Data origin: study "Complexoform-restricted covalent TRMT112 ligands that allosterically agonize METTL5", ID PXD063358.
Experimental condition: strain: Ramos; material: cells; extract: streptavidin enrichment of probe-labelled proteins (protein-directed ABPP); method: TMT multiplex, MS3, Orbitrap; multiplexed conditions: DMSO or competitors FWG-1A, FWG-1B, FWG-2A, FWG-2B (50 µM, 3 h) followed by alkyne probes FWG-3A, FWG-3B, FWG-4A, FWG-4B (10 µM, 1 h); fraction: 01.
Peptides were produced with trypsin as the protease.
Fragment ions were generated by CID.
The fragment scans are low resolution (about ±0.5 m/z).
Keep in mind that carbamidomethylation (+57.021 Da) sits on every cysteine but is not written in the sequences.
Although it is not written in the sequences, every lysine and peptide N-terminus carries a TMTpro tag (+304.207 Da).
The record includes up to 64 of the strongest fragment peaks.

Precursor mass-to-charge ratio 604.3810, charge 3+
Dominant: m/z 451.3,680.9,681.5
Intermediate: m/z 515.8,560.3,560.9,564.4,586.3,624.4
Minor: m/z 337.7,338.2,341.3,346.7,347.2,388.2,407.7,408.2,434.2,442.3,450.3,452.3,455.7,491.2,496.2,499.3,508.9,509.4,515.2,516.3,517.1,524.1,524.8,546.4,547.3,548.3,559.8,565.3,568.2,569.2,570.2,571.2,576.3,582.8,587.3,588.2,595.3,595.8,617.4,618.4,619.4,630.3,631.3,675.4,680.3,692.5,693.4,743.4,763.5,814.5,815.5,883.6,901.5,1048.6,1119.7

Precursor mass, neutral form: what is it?
From (m/z − 1.00728) × 3 we get 1810.121 Da.

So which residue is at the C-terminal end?
K = lysine.

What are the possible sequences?
VTLPVSFAQLK (firm)

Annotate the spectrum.
m/z 451.3: y1
m/z 564.4: y2
m/z 692.5: y3
m/z 346.7: y3++
m/z 763.5: y4
m/z 618.4: b3
m/z 814.5: b5
m/z 901.5: b6
m/z 1048.6: b7
m/z 524.8: b7++
m/z 1119.7: b8
m/z 560.3: b8++
m/z 624.4: b9++
m/z 680.9: b10++
m/z 434.2: y1-NH3
m/z 547.3: y2-NH3
m/z 883.6: b6-H2O
m/z 442.3: b6-H2O++
m/z 515.8: b7-H2O++
m/z 452.3: y1 isotope
m/z 565.3: y2 isotope
m/z 619.4: b3 isotope
m/z 693.4: y3 isotope
m/z 815.5: b5 isotope